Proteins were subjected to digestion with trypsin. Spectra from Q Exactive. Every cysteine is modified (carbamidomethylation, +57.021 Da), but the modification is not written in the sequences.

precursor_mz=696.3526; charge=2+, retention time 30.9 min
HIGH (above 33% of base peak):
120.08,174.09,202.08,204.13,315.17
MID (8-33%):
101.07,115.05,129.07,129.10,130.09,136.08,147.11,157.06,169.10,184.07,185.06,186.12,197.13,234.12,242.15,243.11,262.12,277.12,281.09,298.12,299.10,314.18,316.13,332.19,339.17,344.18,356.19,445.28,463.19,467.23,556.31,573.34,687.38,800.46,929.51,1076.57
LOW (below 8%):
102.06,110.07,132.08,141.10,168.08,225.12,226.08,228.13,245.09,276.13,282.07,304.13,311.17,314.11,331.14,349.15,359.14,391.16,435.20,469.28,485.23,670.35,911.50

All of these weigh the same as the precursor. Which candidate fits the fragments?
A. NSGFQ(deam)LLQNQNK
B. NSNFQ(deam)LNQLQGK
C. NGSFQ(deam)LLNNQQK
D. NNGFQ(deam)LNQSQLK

Selected: B, NSNFQ(deam)LNQLQGK. Matched b and y fragment ions: 2 for A, 12 for B, 1 for C and 1 for D.

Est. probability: 99%
Fragment ions: Q immonium at 101.07 | F immonium at 120.08 | y1-H2O at 129.10 | y1-NH3 at 130.09 | y1 at 147.11 | a2 at 174.09 | b2-H2O at 184.07 | b2-NH3 at 185.06 | y2-H2O at 186.12 | b2 at 202.08 | y2 at 204.13 | internal LN at 228.13 | internal NF-CO at 234.12 | internal QL at 242.15 | internal NQ at 243.11 | internal NF at 262.12 | internal FQ(deam) at 277.12 | b3-H2O at 298.12 | b3-NH3 at 299.10 | y3-H2O at 314.18 | y3-NH3 at 315.17 | b3 at 316.13 | internal SNF-H2O at 331.14 | y3 at 332.19 | internal SNF at 349.15 | internal LNQ at 356.19 | internal NFQ(deam) at 391.16 | a4 at 435.20 | y4 at 445.28 | b4 at 463.19 | internal LNQL at 469.28 | internal Q(deam)LNQ at 485.23 | y5-NH3 at 556.31 | y5 at 573.34 | y6-NH3 at 670.35 | y6 at 687.38 | y7 at 800.46 | y8 at 929.51 | y9 at 1076.57